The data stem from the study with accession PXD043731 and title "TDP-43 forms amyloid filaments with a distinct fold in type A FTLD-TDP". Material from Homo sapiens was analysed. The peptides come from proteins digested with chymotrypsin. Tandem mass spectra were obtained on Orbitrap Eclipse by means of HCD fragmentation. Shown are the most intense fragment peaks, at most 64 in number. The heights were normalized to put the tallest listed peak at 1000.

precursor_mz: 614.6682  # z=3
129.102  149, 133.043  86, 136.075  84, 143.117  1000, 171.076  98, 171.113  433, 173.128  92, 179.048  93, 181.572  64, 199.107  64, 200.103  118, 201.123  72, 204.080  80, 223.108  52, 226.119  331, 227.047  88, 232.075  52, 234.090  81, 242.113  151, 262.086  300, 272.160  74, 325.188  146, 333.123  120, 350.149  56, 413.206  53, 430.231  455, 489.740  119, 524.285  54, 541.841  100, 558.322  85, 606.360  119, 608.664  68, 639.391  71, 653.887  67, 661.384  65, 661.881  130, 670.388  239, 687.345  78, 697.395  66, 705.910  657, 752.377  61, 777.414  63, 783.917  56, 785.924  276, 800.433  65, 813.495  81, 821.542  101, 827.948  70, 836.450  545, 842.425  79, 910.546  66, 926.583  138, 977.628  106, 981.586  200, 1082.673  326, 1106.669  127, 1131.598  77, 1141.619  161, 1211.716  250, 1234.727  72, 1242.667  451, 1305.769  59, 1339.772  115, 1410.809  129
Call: AVTC(+57.02)AQEGVIRVKPQVS
How sure: 99%
Explained intensity: 71%
Backbone bonds with an ion: 10 of 16
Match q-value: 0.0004
Protein: Acyl-coenzyme A thioesterase 8 (ACOT8, O14734)
Location: 299-315
Termini: one end was not made by the enzyme
Order taken from the database: A1-V2, G8-V9, R11-V12, P14-S17
Peaks accounted for:
430.231 y4
558.322 y5
813.495 y7
926.583 y8
1082.673 y10
541.841 y10++
1211.716 y11
606.360 y11++
1339.772 y12
670.388 y12++
1410.809 y13
705.910 y13++
785.924 y14++
524.285 y14+++
836.450 y15++
171.113 b2
272.160 b3
413.206 y4-NH3
639.391 y6-H2O
661.384 y12-H2O++
661.881 y12-NH3++
697.395 y13-NH3++
777.414 y14-NH3++
143.117 a2
608.664 prec-H2O+++
173.128 internal VT-CO
200.103 internal AQ
201.123 internal VT
204.080 internal C(+57.02)A-CO
226.119 internal PQ
232.075 internal C(+57.02)A
234.090 internal TC(+57.02)-CO
262.086 internal TC(+57.02)
325.188 internal PQV
333.123 internal TC(+57.02)A
133.043 imm(C(cam))